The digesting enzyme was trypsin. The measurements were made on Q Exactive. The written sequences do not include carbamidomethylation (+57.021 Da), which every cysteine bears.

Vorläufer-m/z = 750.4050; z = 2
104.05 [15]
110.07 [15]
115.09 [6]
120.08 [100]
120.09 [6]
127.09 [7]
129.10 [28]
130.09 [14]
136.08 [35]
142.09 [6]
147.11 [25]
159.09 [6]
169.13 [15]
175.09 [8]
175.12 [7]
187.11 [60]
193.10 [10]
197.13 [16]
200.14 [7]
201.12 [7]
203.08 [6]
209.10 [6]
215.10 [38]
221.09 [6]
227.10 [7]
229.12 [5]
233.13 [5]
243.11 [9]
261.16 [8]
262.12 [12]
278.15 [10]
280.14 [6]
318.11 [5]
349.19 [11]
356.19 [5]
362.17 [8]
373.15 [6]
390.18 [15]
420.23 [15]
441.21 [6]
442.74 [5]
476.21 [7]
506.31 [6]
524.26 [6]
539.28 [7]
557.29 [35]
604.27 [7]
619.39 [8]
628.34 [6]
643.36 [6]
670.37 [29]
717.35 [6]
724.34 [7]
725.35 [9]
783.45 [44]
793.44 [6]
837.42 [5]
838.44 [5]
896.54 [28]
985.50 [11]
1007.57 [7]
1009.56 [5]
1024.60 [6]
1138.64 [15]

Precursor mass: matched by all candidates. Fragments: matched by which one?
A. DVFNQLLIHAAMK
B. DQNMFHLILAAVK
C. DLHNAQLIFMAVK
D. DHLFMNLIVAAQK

Select A (DVFNQLLIHAAMK).

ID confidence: 99%
Assignments:
147.11 → y(1)
278.15 → y(2)
349.19 → y(3)
420.23 → y(4)
557.29 → y(5)
670.37 → y(6)
783.45 → y(7)
896.54 → y(8)
1024.60 → y(9)
1138.64 → y(10)
643.36 → y(11) 2+
215.10 → b(2)
362.17 → b(3)
476.21 → b(4)
604.27 → b(5)
717.35 → b(6)
129.10 → y(1)-H2O
130.09 → y(1)-NH3
1007.57 → y(9)-NH3
187.11 → a(2)
175.09 → internal-AM-CO
203.08 → internal-AM
209.10 → internal-HA
243.11 → internal-NQ
262.12 → internal-FN
280.14 → internal-HAA
356.19 → internal-NQL
390.18 → internal-FNQ
104.05 → imm M
110.07 → imm H
120.08 → imm F